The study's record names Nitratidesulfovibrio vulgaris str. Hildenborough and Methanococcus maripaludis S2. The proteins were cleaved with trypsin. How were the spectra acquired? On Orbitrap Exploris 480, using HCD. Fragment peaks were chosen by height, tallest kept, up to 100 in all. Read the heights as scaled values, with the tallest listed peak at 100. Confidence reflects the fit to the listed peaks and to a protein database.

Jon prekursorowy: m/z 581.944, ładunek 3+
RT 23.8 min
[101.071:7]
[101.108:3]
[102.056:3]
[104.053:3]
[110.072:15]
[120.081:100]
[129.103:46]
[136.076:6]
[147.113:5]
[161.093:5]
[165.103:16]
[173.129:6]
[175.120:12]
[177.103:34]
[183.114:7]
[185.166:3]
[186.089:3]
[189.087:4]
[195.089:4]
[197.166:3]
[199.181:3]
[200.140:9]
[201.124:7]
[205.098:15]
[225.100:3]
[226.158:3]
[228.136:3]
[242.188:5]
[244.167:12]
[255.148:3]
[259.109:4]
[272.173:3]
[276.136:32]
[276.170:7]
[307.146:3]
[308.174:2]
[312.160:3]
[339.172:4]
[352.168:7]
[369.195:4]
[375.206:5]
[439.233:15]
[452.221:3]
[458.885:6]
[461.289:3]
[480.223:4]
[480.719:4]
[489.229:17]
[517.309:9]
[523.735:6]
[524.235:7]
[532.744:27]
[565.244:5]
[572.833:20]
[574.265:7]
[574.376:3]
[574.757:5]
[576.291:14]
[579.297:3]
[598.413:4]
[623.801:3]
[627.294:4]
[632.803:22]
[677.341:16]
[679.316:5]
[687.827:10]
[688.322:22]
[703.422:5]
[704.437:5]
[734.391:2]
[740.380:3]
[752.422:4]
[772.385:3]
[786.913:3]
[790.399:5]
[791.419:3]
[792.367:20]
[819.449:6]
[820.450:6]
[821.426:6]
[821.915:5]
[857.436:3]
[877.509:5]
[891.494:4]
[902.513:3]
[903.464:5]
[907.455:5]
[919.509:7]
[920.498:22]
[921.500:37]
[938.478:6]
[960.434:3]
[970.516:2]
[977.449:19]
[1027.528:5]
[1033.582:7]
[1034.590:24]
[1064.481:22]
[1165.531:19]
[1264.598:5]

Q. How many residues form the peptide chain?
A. The peptide has 15 residues.

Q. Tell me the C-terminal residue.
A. Arginine, i.e. R.

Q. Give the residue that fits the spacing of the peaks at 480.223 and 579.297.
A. The peaks are 99.074 apart, matching valine (V) with residue mass 99.068.

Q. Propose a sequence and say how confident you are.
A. GFFQVTSGQDTHYTR
Confidence: almost certain
Also possible: none

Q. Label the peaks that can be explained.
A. 175.120 y1, 276.170 y2, 439.233 y3, 576.291 y4, 677.341 y5, 339.172 y5++, 792.367 y6, 977.449 y8, 489.229 y8++, 1064.481 y9, 532.744 y9++, 1165.531 y10, 1264.598 y11, 632.803 y11++, 205.098 b2, 352.168 b3, 480.223 b4, 579.297 b5, 480.719 y8-NH3++, 523.735 y9-H2O++, 524.235 y9-NH3++, 574.265 y10-H2O++, 574.757 y10-NH3++, 623.801 y11-H2O++, 687.827 y12-H2O++, 688.322 y12-NH3++, 177.103 a2, 161.093 int TS-CO, 173.129 int VT-CO, 183.114 int VT-H2O, 186.089 int GQ, 189.087 int TS, 200.140 int QV-CO, 201.124 int VT, 228.136 int QV, 276.136 int FQ, 375.206 int FQV, 101.071 imm. Q, 110.072 imm. H, 120.081 imm. F, 136.076 imm. Y

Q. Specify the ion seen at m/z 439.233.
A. The ion y3 gives the peak at m/z 439.233; it corresponds to the last 3 residues (YTR), charge 1+.